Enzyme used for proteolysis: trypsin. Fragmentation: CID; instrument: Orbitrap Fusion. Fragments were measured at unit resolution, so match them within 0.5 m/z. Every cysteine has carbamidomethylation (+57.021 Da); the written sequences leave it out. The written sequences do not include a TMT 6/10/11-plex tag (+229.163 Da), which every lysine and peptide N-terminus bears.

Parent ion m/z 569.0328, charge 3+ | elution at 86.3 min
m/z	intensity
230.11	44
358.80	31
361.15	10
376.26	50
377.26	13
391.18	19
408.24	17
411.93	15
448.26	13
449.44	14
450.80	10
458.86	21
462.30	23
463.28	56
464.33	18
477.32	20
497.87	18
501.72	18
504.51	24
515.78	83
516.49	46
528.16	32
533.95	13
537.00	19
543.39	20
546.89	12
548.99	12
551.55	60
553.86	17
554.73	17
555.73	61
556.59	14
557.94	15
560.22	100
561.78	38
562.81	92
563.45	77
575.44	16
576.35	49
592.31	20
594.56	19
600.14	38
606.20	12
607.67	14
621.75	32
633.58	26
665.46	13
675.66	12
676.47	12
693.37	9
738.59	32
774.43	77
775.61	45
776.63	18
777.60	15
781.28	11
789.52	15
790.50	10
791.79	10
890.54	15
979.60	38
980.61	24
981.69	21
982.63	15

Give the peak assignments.
376.26 y1 +K | 463.28 y2 +S | 576.35 y3 +I | 789.52 y5 +NV | 890.54 y6 +T | 560.22 y8++ +EV | 358.80 b2++ +KE | 408.24 b3++ +V | 458.86 b4++ +T | 515.78 b5++ +N | 621.75 b7++ +VI | 665.46 b8++ +S | 377.26 y1 isotope | 464.33 y2 isotope

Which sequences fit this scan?
1. KEVTNVISK [99%]

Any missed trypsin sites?
Yes; the enzyme missed 1, after K1.

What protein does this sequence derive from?
Myosin light chain kinase, smooth muscle (MYLK, Q15746), residues 273 to 281.

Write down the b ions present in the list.
b2, b3, b4, b5, b7 and b8.

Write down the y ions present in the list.
y1, y2, y3, y5, y6 and y8.